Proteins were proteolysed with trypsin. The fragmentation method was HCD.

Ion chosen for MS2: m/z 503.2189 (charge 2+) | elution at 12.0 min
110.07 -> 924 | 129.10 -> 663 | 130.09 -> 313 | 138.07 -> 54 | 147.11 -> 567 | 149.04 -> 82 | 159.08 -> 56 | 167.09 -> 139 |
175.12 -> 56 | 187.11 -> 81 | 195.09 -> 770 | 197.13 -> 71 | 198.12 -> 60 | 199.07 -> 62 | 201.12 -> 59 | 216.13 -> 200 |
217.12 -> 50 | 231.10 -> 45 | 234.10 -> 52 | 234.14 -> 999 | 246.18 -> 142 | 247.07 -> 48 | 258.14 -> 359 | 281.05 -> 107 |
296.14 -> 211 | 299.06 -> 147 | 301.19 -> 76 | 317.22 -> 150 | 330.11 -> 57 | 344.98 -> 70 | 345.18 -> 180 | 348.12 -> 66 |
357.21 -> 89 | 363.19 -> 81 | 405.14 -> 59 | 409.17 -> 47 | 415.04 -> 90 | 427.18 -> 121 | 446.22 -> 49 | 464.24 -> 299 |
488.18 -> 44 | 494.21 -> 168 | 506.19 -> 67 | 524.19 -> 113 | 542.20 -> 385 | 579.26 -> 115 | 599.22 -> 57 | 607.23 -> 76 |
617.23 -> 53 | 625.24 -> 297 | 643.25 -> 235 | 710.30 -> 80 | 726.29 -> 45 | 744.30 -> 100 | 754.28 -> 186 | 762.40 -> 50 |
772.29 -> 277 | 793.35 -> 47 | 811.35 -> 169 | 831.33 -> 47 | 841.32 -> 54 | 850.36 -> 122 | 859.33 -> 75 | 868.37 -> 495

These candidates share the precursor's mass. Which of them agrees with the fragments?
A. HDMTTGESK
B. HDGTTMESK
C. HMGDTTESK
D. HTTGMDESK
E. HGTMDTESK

E. b and y ions matched: 7 for A, 7 for B, 9 for C, 7 for D and 15 for E.

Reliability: high, 99%
Explained peaks: imm H at 110.07, y1-H2O+ at 129.10, y1-NH3+ at 130.09, y1+ at 147.11, internal GT at 159.08, a2+ at 167.09, b2+ at 195.09, y2-H2O+ at 216.13, y2-NH3+ at 217.12, internal TE at 231.10, y2+ at 234.14, internal MD at 247.07, b3+ at 296.14, internal TMD-H2O at 330.11, y3-H2O+ at 345.18, internal TMD at 348.12, y3+ at 363.19, internal GTMD at 405.14, b4-H2O+ at 409.17, b4+ at 427.18, y4-H2O+ at 446.22, y4+ at 464.24, prec-H2O++ at 494.21, b5-H2O+ at 524.19, b5+ at 542.20, y5+ at 579.26, b6-H2O+ at 625.24, b6+ at 643.25, y6+ at 710.30, a7+ at 744.30, b7-H2O+ at 754.28, b7+ at 772.29, y7-H2O+ at 793.35, y7+ at 811.35, a8+ at 831.33, b8-H2O+ at 841.32, y8-H2O+ at 850.36, b8+ at 859.33, y8+ at 868.37